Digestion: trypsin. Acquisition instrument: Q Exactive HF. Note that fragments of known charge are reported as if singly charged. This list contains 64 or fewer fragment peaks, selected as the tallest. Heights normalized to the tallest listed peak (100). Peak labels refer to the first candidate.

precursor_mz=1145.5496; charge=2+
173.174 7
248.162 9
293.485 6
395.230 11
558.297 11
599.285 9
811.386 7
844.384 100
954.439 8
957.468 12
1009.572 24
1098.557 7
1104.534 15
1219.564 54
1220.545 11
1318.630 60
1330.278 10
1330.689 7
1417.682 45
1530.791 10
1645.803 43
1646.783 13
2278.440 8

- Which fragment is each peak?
  y2 248.162
y3 395.230
y4 558.297
y8 844.384
b11-H2O 954.439
y9 957.468
y10 1104.534
y11 1219.564
y12 1318.630
y13 1417.682
y14 1530.791
y15 1645.803

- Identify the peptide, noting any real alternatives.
  DATGGSGVDLVVDFIGGGDYFTK (near certain, 99%)

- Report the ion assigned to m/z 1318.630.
  The peak at m/z 1318.630 is y12: the last 12 residues (VDFIGGGDYFTK), charge 1+.

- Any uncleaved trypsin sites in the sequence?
  No, none.

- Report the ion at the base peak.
  At m/z 844.384: y8, corresponding to the last 8 residues (GGGDYFTK), charge 1+.